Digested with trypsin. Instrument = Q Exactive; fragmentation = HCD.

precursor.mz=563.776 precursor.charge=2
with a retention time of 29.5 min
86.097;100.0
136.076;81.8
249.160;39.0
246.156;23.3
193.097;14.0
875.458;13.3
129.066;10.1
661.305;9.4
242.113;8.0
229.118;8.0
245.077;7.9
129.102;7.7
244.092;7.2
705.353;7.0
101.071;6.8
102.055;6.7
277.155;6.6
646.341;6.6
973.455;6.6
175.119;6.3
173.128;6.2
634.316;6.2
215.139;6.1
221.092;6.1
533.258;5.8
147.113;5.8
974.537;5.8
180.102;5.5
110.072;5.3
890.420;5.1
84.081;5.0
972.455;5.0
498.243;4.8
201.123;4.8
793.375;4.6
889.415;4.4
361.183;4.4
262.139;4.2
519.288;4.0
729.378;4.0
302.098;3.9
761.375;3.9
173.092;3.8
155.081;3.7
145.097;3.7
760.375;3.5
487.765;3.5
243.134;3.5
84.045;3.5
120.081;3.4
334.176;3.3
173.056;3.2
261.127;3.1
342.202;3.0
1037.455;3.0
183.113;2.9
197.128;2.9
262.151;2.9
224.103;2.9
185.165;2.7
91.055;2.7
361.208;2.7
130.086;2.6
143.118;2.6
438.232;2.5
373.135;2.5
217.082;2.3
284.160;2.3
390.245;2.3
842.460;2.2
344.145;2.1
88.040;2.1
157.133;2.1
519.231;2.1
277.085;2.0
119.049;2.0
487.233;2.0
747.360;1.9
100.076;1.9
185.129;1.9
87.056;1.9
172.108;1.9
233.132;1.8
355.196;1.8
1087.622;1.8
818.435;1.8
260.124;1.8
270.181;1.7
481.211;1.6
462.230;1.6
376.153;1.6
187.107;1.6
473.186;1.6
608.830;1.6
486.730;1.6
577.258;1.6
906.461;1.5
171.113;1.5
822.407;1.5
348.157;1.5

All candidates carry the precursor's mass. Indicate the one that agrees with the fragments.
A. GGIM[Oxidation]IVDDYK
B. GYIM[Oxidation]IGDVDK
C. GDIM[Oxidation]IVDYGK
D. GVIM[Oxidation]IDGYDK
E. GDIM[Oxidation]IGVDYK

B (GYIM[Oxidation]IGDVDK). Tally of matched b and y ions: 1 for A, 10 for B, 2 for C, 3 for D and 2 for E.

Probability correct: 0.99
Marked peaks: 86.097 -> imm L/I | 136.076 -> imm Y | 193.097 -> a2 | 129.102 -> y1-H2O | 646.341 -> y6 | 221.092 -> b2 | 533.258 -> y5 | 147.113 -> y1 | 84.081 -> imm K-NH3 | 793.375 -> y7 | 262.139 -> y2 | 729.378 -> y7-CH4SO | 334.176 -> b3 | 361.208 -> y3 | 130.086 -> y1-NH3 | 842.460 -> y8-CH4SO | 88.040 -> imm D | 481.211 -> b4 | 906.461 -> y8
Probable co-eluting peptide: YIATSIM[Oxidation]EVYHDAR, 3+, precursor 562.27. Ions: 175.119 -> y1 | 246.156 -> y2 | 277.155 -> b2 | 361.183 -> y3 | 498.243 -> y4 | 661.305 -> y5 | 760.375 -> y6 | 889.415 -> y7